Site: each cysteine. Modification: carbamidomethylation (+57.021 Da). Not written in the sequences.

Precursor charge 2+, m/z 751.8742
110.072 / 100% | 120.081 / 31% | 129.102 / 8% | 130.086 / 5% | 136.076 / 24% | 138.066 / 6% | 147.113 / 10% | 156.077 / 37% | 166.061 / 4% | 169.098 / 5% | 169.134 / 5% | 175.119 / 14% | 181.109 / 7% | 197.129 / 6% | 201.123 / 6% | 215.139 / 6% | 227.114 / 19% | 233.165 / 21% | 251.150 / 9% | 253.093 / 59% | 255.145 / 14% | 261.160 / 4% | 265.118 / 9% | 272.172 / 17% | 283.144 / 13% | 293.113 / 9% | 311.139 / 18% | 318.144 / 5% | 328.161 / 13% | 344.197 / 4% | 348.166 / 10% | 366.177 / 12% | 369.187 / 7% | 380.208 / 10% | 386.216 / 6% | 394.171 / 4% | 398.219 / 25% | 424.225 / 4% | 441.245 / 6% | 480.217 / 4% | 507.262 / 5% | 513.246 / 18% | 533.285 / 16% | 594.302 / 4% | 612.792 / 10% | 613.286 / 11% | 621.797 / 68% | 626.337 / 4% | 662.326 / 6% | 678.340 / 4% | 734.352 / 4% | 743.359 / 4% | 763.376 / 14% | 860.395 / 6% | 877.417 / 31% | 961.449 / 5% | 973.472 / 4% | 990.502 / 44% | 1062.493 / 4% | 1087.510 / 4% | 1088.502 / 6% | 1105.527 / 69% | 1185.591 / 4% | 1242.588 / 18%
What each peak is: 110.07 (imm. H), 120.08 (imm. F), 175.12 (y1), 233.17 (a2), 251.15 (LH internal), 253.09 (HD internal), 255.15 (y2-NH3), 261.16 (b2), 272.17 (y2), 366.18 (LHD internal), 369.19 (y3-NH3), 380.21 (b3-H2O), 386.22 (y3), 398.22 (b3), 480.22 (HDLN internal), 513.25 (b4), 533.29 (y4), 612.79 (y10-H2O++), 613.29 (y10-NH3++), 621.80 (y10++), 626.34 (b5), 662.33 (y5), 678.34 (y11++), 743.36 (p-NH3++), 763.38 (y6), 860.40 (y7-NH3), 877.42 (y7), 973.47 (y8-NH3), 990.50 (y8), 1087.51 (y9-H2O), 1088.50 (y9-NH3), 1105.53 (y9), 1242.59 (y10)
Plausible peptides:
1. FLHDLNTEFNPR - secure, 99%
Modifications: none | Elemental formula: C68H99N19O20 | Residues the ladder does not order: none

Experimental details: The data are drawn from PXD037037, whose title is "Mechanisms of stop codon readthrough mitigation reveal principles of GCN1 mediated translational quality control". The study covers Caenorhabditis elegans and Homo sapiens. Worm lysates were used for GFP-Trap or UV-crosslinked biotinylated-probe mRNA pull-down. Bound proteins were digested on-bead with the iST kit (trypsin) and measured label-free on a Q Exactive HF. Protease used: trypsin. Spectra were recorded on Q Exactive HF using HCD fragmentation.